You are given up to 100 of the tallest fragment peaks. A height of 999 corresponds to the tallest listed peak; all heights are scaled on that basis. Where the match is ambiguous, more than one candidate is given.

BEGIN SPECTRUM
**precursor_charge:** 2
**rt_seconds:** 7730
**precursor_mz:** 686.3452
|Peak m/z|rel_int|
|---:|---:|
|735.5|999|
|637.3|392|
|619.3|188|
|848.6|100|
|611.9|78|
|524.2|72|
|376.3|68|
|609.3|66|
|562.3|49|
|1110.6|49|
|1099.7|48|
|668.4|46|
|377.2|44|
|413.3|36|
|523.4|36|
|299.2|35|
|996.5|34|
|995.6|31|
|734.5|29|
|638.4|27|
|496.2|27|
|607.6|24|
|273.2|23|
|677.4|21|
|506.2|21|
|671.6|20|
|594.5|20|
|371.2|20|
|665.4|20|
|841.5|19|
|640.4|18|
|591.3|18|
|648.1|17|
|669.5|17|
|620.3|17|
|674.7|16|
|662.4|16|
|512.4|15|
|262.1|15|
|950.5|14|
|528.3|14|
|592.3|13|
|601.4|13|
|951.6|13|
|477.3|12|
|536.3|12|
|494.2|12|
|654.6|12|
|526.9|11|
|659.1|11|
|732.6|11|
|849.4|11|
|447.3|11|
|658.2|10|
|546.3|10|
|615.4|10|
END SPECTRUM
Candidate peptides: {"TC(cam)DFLPDFK(tmt)": 0.99}
Modified residues: carbamidomethylation on C2 and a TMT 6/10/11-plex tag on K9
Monoisotopic mass: 1370.6743 Da
Precursor error: +1.1 ppm
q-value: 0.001
From protein: Serpin B8 (SERPINB8, P50452)
Residues: 97-105
Stretches of unproven order: T1-C2, P6-D7
Peaks accounted for: 735.5 (y4+) | 637.3 (b5+) | 619.3 (b5-H2O+) | 848.6 (y5+) | 524.2 (b4+) | 376.3 (y1+) | 609.3 (a5+) | 1110.6 (y7+) | 377.2 (b3+) | 523.4 (y2+) | 996.5 (b8+) | 995.6 (y6+) | 496.2 (a4+) | 677.4 (prec-H2O++) | 506.2 (b4-H2O+) | 620.3 (b5-H2O+ M+1)

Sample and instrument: The biological material was derived from Homo sapiens. The sample: run type: fraction series; strain: Jurkat; material: cells; health: T-cell acute lymphoblastic leukemia cell line; time: 4 hours; tmt channels: vehicle (DMSO) x3, ALV1 1 µM, ALV2 1 µM; fraction: 7. Digest: trypsin. Acquisition: CID on Orbitrap Fusion Lumos. Expect fragment mass errors of up to 0.5 m/z.